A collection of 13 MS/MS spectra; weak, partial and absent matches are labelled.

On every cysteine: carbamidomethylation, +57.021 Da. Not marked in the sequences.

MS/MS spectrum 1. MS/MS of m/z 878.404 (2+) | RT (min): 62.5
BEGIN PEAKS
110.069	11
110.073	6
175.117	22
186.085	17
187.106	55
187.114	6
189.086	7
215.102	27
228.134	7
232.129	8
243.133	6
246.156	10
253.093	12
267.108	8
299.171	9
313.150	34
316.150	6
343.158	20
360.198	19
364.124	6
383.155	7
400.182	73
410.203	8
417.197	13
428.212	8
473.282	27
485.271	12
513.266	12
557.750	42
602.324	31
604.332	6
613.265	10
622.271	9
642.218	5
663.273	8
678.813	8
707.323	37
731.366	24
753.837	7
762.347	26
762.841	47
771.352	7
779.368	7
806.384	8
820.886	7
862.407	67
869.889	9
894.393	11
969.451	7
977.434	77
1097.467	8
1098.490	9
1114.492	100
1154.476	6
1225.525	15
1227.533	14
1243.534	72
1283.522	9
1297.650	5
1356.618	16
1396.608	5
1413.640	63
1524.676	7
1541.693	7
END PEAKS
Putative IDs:
1. DVQGLEHDMEEINAR, probability 0.99
Modified residues: none
Assignments: [(110.073, "Imm-H"), (175.117, "y1"), (186.085, "int. QG"), (187.106, "a2"), (215.102, "b2"), (228.134, "int. VQ"), (243.133, "int. LE"), (246.156, "y2"), (253.093, "int. HD"), (267.108, "int. EH"), (299.171, "int. QGL"), (343.158, "b3"), (360.198, "y3"), (383.155, "b4-NH3"), (400.182, "b4"), (428.212, "int. QGLE"), (473.282, "y4"), (485.271, "a5"), (513.266, "b5"), (557.750, "y9 2+"), (602.324, "y5"), (613.265, "y10-H2O 2+"), (622.271, "y10 2+"), (678.813, "y11 2+"), (707.323, "y12 2+"), (731.366, "y6"), (762.347, "b7-NH3"), (762.841, "y13-NH3 2+"), (771.352, "y13 2+"), (779.368, "b7"), (820.886, "y14 2+"), (862.407, "y7"), (869.889, "precursor-NH3 2+"), (894.393, "b8"), (977.434, "y8"), (1097.467, "y9-NH3"), (1114.492, "y9"), (1154.476, "b10"), (1225.525, "y10-H2O"), (1243.534, "y10"), (1283.522, "b11"), (1356.618, "y11"), (1396.608, "b12"), (1413.640, "y12"), (1524.676, "y13-NH3"), (1541.693, "y13")]

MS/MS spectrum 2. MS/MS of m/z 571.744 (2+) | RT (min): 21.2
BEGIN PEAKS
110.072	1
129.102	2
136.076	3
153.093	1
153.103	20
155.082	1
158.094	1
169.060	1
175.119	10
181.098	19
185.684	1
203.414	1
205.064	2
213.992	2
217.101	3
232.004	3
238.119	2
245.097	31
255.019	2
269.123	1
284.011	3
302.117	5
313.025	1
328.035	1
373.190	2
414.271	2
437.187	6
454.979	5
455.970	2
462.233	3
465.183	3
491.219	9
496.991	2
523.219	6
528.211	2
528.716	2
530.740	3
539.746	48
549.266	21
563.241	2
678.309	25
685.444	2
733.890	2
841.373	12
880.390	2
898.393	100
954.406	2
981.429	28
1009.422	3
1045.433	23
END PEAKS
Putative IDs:
1. PM(ox)GYESSAER, probability 0.99
Modified residues: oxidation on M2
Assignments: [(136.076, "Imm-Y"), (158.094, "y1-NH3"), (175.119, "y1"), (181.098, "b2-CH4SO"), (205.064, "int. M(ox)G"), (217.101, "a2"), (238.119, "b3-CH4SO"), (245.097, "b2"), (302.117, "b3"), (437.187, "a4"), (462.233, "y4"), (465.183, "b4"), (491.219, "y9-CH4SO 2+"), (523.219, "y9 2+"), (539.746, "precursor-CH4SO 2+"), (549.266, "y5"), (678.309, "y6"), (841.373, "y7"), (880.390, "y8-H2O"), (898.393, "y8"), (981.429, "y9-CH4SO"), (1045.433, "y9")]

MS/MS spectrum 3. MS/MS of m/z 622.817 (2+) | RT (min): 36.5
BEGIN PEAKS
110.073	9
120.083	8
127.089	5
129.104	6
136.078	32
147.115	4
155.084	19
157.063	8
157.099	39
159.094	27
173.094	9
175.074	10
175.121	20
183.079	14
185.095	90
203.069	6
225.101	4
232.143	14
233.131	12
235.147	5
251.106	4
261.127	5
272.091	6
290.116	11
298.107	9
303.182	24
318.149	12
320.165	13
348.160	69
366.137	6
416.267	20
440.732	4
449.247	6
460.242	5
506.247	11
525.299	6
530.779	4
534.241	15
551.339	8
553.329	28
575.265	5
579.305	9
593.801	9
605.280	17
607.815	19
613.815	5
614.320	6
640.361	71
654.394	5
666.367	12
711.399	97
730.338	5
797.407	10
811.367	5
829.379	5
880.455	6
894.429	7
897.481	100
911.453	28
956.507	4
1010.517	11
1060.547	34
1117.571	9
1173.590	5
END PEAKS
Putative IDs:
1. LAYWADRHGR, probability 0.55
Assignments: [(110.073, "Imm-H"), (136.078, "Imm-Y"), (159.094, "Imm-W"), (175.121, "y1"), (232.143, "y2"), (525.299, "y4"), (613.815, "precursor-H2O 2+"), (614.320, "precursor-H2O 2+ isotope")]

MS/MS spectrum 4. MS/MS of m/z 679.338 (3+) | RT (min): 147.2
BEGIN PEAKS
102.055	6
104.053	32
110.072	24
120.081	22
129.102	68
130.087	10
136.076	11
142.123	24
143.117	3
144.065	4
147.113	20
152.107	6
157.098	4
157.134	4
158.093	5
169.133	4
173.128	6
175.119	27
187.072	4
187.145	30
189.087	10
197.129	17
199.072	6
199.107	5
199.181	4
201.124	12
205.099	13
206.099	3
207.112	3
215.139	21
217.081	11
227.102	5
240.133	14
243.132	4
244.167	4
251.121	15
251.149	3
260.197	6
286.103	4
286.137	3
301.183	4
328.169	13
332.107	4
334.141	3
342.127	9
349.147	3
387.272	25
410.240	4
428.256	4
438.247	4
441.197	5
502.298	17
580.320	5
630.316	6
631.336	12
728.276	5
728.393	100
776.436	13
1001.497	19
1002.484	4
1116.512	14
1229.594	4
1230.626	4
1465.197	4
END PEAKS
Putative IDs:
1. LTMFGEKLN(deam)GTDPEDVIR, probability 0.99
Modified residues: deamidation on N9
Assignments: [(102.055, "Imm-E"), (104.053, "Imm-M"), (120.081, "Imm-F"), (158.093, "y1-NH3"), (175.119, "y1"), (187.072, "int. GE"), (187.145, "a2"), (189.087, "int. TD-CO"), (197.129, "b2-H2O"), (199.072, "int. TD-H2O"), (199.107, "int. PE-CO"), (215.139, "b2"), (217.081, "int. TD"), (227.102, "int. PE"), (286.137, "int. LN(deam)G"), (328.169, "b3-H2O"), (334.141, "int. FGE"), (342.127, "int. DPE"), (387.272, "y3"), (441.197, "int. PEDV"), (502.298, "y4"), (631.336, "y5"), (728.393, "y6"), (1001.497, "y9"), (1116.512, "y10"), (1229.594, "y11")]

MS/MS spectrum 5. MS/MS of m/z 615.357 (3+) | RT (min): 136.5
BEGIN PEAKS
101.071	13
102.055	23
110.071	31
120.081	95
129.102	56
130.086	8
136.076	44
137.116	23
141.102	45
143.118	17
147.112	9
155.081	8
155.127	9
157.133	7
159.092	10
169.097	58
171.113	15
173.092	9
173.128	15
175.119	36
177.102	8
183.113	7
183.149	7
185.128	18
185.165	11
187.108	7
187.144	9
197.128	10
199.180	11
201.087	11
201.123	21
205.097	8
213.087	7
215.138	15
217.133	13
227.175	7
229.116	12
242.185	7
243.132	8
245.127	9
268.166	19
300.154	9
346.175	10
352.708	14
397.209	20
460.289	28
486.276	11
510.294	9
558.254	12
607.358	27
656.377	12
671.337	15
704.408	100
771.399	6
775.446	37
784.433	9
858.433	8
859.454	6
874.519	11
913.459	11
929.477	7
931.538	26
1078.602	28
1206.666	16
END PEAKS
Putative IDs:
1. PAVELKQFGVAPFTIAR, probability 0.99
Modified residues: none
Assignments: [(101.071, "Imm-Q"), (102.055, "Imm-E"), (120.081, "Imm-F"), (141.102, "a2"), (143.118, "int. AV-CO"), (157.133, "int. IA-CO"), (169.097, "b2"), (171.113, "int. AV"), (175.119, "y1"), (177.102, "int. FG-CO"), (185.128, "int. IA"), (187.144, "int. TI-CO"), (197.128, "int. TI-H2O"), (201.123, "int. VE-CO"), (205.097, "int. FG"), (215.138, "int. TI"), (217.133, "int. PF-CO"), (229.116, "int. VE"), (242.185, "int. LK"), (243.132, "int. EL"), (245.127, "int. PF"), (268.166, "b3"), (300.154, "int. AVE"), (346.175, "int. PFT"), (352.708, "y6 2+"), (397.209, "b4"), (460.289, "y4"), (510.294, "b5"), (607.358, "y5"), (704.408, "y6"), (775.446, "y7"), (874.519, "y8"), (931.538, "y9"), (1078.602, "y10"), (1206.666, "y11")]

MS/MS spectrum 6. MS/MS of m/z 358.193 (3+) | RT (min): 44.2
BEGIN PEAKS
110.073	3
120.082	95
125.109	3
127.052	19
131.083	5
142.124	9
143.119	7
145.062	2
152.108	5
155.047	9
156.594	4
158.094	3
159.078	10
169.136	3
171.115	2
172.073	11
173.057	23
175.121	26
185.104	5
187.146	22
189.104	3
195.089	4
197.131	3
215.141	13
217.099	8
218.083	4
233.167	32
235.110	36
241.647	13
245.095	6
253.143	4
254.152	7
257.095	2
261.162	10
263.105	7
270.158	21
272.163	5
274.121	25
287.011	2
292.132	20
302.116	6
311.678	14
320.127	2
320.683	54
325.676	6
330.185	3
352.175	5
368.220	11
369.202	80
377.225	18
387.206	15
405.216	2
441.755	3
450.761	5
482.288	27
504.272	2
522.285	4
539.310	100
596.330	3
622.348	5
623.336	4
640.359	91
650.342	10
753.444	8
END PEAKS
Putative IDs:
1. GN(deam)FLTGLGHR, probability 0.99
Modified residues: deamidation on N2
Assignments: [(110.073, "Imm-H"), (120.082, "Imm-F"), (131.083, "int. TG-CO"), (143.119, "int. GL-CO"), (145.062, "a2"), (155.047, "b2-H2O"), (156.594, "y2 2+"), (158.094, "y1-NH3"), (159.078, "int. TG"), (171.115, "int. GL"), (173.057, "b2"), (175.121, "y1"), (185.104, "y3 2+"), (187.146, "int. LT-CO"), (195.089, "int. GH"), (197.131, "int. LT-H2O"), (215.141, "int. LT"), (233.167, "int. FL-CO"), (235.110, "int. N(deam)F-CO"), (241.647, "y4 2+"), (254.152, "int. LTG-H2O"), (261.162, "int. FL"), (263.105, "int. N(deam)F"), (270.158, "y5 2+"), (272.163, "int. LTG"), (292.132, "a3"), (302.116, "b3-H2O"), (311.678, "y6-H2O 2+"), (320.127, "b3"), (320.683, "y6 2+"), (352.175, "y3-NH3"), (368.220, "y7-H2O 2+"), (369.202, "y3"), (377.225, "y7 2+"), (441.755, "y8-H2O 2+"), (450.761, "y8 2+"), (482.288, "y4"), (522.285, "y5-NH3"), (539.310, "y5"), (622.348, "y6-H2O"), (623.336, "y6-NH3"), (640.359, "y6"), (753.444, "y7")]

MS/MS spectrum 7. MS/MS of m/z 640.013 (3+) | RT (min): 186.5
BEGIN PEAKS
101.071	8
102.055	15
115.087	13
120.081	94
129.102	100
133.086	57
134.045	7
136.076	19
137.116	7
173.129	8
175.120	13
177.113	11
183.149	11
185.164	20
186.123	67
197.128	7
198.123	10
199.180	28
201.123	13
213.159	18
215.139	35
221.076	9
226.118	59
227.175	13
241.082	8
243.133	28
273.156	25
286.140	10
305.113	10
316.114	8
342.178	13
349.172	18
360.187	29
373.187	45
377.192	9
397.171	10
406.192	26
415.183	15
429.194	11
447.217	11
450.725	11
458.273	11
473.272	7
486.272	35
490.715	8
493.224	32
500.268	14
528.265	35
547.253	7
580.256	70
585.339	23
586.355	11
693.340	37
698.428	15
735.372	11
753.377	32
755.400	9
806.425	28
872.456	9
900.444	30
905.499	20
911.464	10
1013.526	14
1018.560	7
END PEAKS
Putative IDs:
1. IEEGVPQFLVLISSGKSD, probability 0.99
Modified residues: none
Assignments: [(101.071, "Imm-Q"), (102.055, "Imm-E"), (120.081, "Imm-F"), (134.045, "y1"), (215.139, "a2"), (221.076, "y2"), (243.133, "b2"), (273.156, "int. SGK"), (286.140, "int. EGV"), (316.114, "int. EEG"), (349.172, "y3"), (360.187, "int. SSGK"), (373.187, "int. PQF"), (406.192, "y4"), (415.183, "int. EEGV"), (429.194, "b4"), (486.272, "int. PQFL"), (493.224, "y5"), (500.268, "a5"), (528.265, "b5"), (580.256, "y6"), (585.339, "int. PQFLV"), (693.340, "y7"), (735.372, "b7-H2O"), (753.377, "b7"), (806.425, "y8"), (900.444, "b8"), (905.499, "y9"), (1013.526, "b9")]

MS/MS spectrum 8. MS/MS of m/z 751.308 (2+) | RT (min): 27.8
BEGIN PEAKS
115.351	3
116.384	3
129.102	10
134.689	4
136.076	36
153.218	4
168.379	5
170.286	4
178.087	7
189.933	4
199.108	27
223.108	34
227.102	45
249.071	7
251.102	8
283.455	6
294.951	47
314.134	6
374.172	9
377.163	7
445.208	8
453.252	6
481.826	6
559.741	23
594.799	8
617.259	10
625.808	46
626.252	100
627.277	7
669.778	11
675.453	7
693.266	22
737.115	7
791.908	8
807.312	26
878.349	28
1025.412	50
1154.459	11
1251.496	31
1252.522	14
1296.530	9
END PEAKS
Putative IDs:
1. YSPEFANSNDKDD, probability 0.99
Modified residues: none
Assignments: [(136.076, "Imm-Y"), (199.108, "int. PE-CO"), (223.108, "a2"), (227.102, "int. PE"), (249.071, "y2"), (251.102, "b2"), (314.134, "int. SPE"), (374.172, "int. PEF"), (377.163, "y3"), (445.208, "int. PEFA"), (617.259, "y11-H2O 2+"), (626.252, "y11 2+"), (627.277, "b11 2+"), (669.778, "y12 2+"), (693.266, "y6"), (807.312, "y7"), (878.349, "y8"), (1025.412, "y9"), (1154.459, "y10"), (1251.496, "y11")]

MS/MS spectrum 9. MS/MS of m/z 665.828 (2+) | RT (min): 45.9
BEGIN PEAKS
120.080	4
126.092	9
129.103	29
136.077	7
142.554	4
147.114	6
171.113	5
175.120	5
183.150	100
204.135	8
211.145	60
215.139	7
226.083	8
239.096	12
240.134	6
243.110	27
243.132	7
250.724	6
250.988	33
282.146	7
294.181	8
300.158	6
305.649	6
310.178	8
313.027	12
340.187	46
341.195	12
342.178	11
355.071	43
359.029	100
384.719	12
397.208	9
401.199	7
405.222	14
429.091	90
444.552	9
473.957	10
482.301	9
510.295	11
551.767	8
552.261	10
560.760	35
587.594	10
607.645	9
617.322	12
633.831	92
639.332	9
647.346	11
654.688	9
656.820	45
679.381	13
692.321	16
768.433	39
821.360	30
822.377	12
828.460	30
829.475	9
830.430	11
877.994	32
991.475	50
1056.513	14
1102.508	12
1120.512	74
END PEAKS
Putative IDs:
1. PIEGLEFM(ox)GHGK, probability 0.99
Modified residues: oxidation on M8
Assignments: [(120.080, "Imm-F"), (129.103, "y1-H2O"), (147.114, "y1"), (183.150, "a2"), (204.135, "y2"), (211.145, "b2"), (282.146, "int. IEG-H2O"), (300.158, "int. IEG"), (340.187, "b3"), (341.195, "y3"), (397.208, "b4"), (482.301, "a5"), (510.295, "b5"), (560.760, "y10 2+"), (633.831, "precursor-CH4SO 2+"), (639.332, "b6"), (656.820, "precursor-H2O 2+"), (692.321, "y6"), (821.360, "y7"), (991.475, "y9"), (1056.513, "y10-CH4SO"), (1102.508, "y10-H2O"), (1120.512, "y10")]

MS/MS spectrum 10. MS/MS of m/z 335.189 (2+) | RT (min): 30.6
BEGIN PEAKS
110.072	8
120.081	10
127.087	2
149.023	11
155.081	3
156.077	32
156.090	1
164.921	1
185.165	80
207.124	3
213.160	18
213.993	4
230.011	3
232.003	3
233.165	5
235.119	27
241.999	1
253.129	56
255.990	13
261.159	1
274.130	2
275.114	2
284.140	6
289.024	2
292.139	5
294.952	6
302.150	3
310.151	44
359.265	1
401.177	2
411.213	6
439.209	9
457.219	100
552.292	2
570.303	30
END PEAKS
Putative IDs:
1. VLFGPH, probability 0.99
Modified residues: none
Assignments: [(110.072, "Imm-H"), (120.081, "Imm-F"), (127.087, "int. GP-CO"), (155.081, "int. GP"), (156.077, "y1"), (185.165, "a2"), (213.160, "b2"), (233.165, "int. LF-CO"), (235.119, "y2-H2O"), (253.129, "y2"), (261.159, "int. LF"), (292.139, "y3-H2O"), (302.150, "int. FGP"), (310.151, "y3"), (439.209, "y4-H2O"), (457.219, "y4"), (570.303, "y5")]

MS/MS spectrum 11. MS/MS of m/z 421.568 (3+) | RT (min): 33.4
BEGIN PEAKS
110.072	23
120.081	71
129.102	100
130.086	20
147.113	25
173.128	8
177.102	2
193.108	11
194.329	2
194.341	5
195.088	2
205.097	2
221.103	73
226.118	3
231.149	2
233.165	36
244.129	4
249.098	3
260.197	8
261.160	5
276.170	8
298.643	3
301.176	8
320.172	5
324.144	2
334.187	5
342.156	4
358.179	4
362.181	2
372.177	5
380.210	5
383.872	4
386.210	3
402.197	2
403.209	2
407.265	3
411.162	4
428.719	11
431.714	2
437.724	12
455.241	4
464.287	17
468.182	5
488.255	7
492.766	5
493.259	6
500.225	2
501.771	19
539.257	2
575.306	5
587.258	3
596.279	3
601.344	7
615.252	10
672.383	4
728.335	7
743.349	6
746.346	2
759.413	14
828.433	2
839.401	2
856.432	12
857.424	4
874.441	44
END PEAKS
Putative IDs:
1. LFKDSAHGFLK, probability 0.99
Modified residues: none
Assignments: [(110.072, "Imm-H"), (120.081, "Imm-F"), (129.102, "y1-H2O"), (130.086, "y1-NH3"), (147.113, "y1"), (177.102, "int. GF-CO"), (195.088, "int. HG"), (205.097, "int. GF"), (233.165, "a2"), (244.129, "b4-NH3 2+"), (260.197, "y2"), (261.160, "b2"), (276.170, "int. FK"), (301.176, "y5 2+"), (342.156, "int. HGF"), (380.210, "y7 2+"), (383.872, "y10 3+"), (402.197, "int. KDSA"), (407.265, "y3"), (411.162, "int. DSAH"), (428.719, "b8 2+"), (437.724, "y8 2+"), (455.241, "int. HGFL"), (464.287, "y4"), (492.766, "y9-H2O 2+"), (493.259, "y9-NH3 2+"), (501.771, "y9 2+"), (575.306, "y10 2+"), (601.344, "y5"), (672.383, "y6"), (759.413, "y7"), (828.433, "a8"), (839.401, "b8-NH3"), (856.432, "b8"), (874.441, "y8")]

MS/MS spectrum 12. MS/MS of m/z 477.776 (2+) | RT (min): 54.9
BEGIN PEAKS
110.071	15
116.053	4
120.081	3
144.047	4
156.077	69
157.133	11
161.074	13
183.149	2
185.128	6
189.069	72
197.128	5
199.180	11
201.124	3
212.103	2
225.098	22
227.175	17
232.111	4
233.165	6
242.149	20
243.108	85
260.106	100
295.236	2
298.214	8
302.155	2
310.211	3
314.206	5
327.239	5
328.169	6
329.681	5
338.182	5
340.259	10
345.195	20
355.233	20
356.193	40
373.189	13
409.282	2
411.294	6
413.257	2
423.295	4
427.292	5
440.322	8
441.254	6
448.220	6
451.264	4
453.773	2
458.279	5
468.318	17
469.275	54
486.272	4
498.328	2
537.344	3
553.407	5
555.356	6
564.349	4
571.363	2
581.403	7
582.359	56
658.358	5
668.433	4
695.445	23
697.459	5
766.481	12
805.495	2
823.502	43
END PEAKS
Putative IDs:
1. MGALLLLSH, probability 0.99
Modified residues: none
Assignments: [(110.071, "Imm-H"), (156.077, "y1"), (157.133, "int. AL-CO"), (161.074, "a2"), (185.128, "int. AL"), (189.069, "b2"), (199.180, "int. LL-CO"), (201.124, "int. LS"), (225.098, "y2-H2O"), (227.175, "int. LL"), (232.111, "a3"), (242.149, "int. GAL"), (243.108, "y2"), (260.106, "b3"), (298.214, "int. ALL"), (314.206, "int. LLS"), (338.182, "y3-H2O"), (340.259, "int. LLL"), (345.195, "a4"), (355.233, "int. GALL"), (356.193, "y3"), (373.189, "b4"), (411.294, "int. ALLL"), (427.292, "int. LLLS"), (451.264, "y4-H2O"), (458.279, "a5"), (469.275, "y4"), (486.272, "b5"), (564.349, "y5-H2O"), (582.359, "y5"), (695.445, "y6"), (766.481, "y7"), (805.495, "y8-H2O"), (823.502, "y8")]

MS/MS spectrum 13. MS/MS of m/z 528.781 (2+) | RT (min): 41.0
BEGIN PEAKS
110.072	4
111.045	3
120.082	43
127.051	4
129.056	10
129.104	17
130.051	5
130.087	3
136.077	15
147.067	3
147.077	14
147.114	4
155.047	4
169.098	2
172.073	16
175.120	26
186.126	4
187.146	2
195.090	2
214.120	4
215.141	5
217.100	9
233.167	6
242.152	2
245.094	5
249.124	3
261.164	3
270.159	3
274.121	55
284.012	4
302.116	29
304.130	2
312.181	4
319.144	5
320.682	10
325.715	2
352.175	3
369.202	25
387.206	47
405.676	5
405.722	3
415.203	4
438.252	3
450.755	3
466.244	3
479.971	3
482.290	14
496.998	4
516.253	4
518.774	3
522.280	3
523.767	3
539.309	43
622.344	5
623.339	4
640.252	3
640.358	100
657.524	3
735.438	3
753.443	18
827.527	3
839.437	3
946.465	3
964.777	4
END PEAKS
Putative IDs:
1. (ac)-NFLTGLGHR, probability 0.90
Modified residues: acetylation on the N-terminus
Assignments: [(110.072, "Imm-H"), (120.082, "Imm-F"), (175.120, "y1"), (187.146, "int. LT-CO"), (195.090, "int. GH"), (215.141, "int. LT"), (233.167, "int. FL-CO"), (261.164, "int. FL"), (270.159, "y5 2+"), (304.130, "b2"), (312.181, "y2"), (320.682, "y6 2+"), (352.175, "y3-NH3"), (369.202, "y3"), (450.755, "y8 2+"), (482.290, "y4"), (522.280, "y5-NH3"), (539.309, "y5"), (622.344, "y6-H2O"), (623.339, "y6-NH3"), (640.358, "y6"), (735.438, "y7-H2O"), (753.443, "y7")]

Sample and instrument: The analysed material came from Homo sapiens. Ion dissociation was performed by HCD.